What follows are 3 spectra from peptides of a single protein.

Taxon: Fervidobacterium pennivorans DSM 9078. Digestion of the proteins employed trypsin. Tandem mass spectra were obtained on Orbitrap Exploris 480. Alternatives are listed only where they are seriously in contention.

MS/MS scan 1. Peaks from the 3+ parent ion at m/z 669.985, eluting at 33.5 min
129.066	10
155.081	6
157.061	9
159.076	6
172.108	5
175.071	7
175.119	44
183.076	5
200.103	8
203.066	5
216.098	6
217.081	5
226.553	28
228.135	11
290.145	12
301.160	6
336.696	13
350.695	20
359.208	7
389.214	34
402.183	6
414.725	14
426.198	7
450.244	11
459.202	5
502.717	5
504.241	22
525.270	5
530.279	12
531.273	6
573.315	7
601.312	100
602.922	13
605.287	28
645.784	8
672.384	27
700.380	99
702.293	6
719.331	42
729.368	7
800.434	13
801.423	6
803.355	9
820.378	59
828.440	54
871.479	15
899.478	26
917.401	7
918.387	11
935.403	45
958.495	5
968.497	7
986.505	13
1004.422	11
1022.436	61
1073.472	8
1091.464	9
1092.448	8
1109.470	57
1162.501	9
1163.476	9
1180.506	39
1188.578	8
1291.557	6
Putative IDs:
- MRELAVQASSDTNTDVDR [0.99]
Ion assignments: 157.061 (int. SS-H2O) | 159.076 (int. AS) | 172.108 (int. QA-CO) | 175.071 (int. SS) | 175.119 (y1) | 200.103 (int. QA) | 203.066 (int. SD) | 216.098 (int. TN) | 217.081 (int. DT) | 228.135 (int. VQ) | 290.145 (y2) | 301.160 (b5(2+)) | 350.695 (b6(2+)) | 389.214 (y3) | 402.183 (y7-NH3(2+)) | 414.725 (b7(2+)) | 450.244 (b8(2+)) | 459.202 (y8-H2O(2+)) | 502.717 (y9-H2O(2+)) | 504.241 (y4) | 530.279 (b4) | 573.315 (a5) | 601.312 (b5) | 605.287 (y5) | 645.784 (y12-H2O(2+)) | 672.384 (a6) | 700.380 (b6) | 719.331 (y6) | 803.355 (y7-NH3) | 820.378 (y7) | 828.440 (b7) | 871.479 (a8) | 899.478 (b8) | 918.387 (y8-NH3) | 935.403 (y8) | 968.497 (b9-H2O) | 986.505 (b9) | 1004.422 (y9-H2O) | 1022.436 (y9) | 1091.464 (y10-H2O) | 1092.448 (y10-NH3) | 1109.470 (y10) | 1162.501 (y11-H2O) | 1163.476 (y11-NH3) | 1180.506 (y11) | 1188.578 (b11)

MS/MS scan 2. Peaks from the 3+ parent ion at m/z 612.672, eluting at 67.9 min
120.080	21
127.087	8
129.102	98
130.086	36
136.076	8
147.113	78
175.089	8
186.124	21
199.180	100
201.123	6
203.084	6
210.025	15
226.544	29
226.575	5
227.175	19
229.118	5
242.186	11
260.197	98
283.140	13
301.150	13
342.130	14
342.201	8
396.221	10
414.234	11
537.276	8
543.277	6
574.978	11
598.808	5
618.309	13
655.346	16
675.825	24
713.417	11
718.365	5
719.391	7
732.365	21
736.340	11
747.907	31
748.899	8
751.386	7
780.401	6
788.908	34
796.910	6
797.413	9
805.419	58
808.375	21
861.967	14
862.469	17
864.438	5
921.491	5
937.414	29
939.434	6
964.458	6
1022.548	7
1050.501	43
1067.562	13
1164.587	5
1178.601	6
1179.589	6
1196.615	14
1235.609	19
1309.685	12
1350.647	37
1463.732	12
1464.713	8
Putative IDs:
- LLDGKLEGFRFNADIK [0.99]
Ion assignments: 120.080 (immonium F) | 129.102 (y1-H2O) | 130.086 (y1-NH3) | 147.113 (y1) | 186.124 (int. GK) | 199.180 (a2) | 201.123 (int. LD-CO) | 227.175 (b2) | 229.118 (int. LD) | 242.186 (y2-H2O) | 260.197 (y2) | 301.150 (int. DGK) | 342.201 (b3) | 414.234 (int. LDGK) | 543.277 (y5-NH3) | 574.978 (y15(3+)) | 598.808 (y10(2+)) | 655.346 (y11(2+)) | 719.391 (y12(2+)) | 747.907 (y13(2+)) | 780.401 (b14-NH3(2+)) | 788.908 (b14(2+)) | 796.910 (y14-NH3(2+)) | 797.413 (y14-NH3(2+)+i) | 805.419 (y14(2+)) | 861.967 (y15(2+)) | 862.469 (y15(2+)+i) | 1067.562 (y9) | 1178.601 (y10-H2O) | 1179.589 (y10-NH3) | 1196.615 (y10) | 1309.685 (y11)

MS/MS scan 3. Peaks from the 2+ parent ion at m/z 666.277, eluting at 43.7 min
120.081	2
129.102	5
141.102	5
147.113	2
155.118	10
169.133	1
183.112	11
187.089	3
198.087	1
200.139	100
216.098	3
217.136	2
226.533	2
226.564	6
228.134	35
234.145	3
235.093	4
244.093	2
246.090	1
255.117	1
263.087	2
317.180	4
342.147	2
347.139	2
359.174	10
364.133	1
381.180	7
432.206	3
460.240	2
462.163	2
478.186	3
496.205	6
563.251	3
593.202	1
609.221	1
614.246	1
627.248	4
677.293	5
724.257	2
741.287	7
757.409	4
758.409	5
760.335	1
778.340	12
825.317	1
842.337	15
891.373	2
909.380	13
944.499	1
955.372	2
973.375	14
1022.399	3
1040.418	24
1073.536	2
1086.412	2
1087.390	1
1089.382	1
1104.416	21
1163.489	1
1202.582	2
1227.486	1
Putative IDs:
- NIMMTNMDM(+15.99)SK [0.99]
Ion assignments: 129.102 (y1-H2O) | 147.113 (y1) | 198.087 (int. TN-H2O) | 200.139 (a2) | 216.098 (int. TN) | 228.134 (b2) | 234.145 (y2) | 235.093 (int. MM-CO) | 246.090 (int. NM) | 263.087 (int. MM) | 317.180 (y3-CH4SO) | 342.147 (b3-NH3) | 347.139 (int. MTN) | 359.174 (b3) | 364.133 (int. MMT) | 381.180 (y3) | 432.206 (y4-CH4SO) | 462.163 (int. TNMD) | 478.186 (y8-H2O(2+)) | 496.205 (y4) | 563.251 (y5-CH4SO) | 627.248 (y5) | 677.293 (y6-CH4SO) | 724.257 (y6-NH3) | 741.287 (y6) | 778.340 (y7-CH4SO) | 825.317 (y7-NH3) | 842.337 (y7) | 909.380 (y8-CH4SO) | 955.372 (y8-H2O) | 973.375 (y8) | 1040.418 (y9-CH4SO) | 1086.412 (y9-H2O) | 1087.390 (y9-NH3) | 1104.416 (y9)

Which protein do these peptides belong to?
Flagellin (Ferpe_1849, H9UEF6).

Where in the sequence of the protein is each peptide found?
NIMMTNMDMSK (15-25), MRELAVQASSDTNTDVDR (90-107), LLDGKLEGFRFNADIK (135-150).

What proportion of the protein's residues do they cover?
Sequence coverage: 45/388 residues, 12%.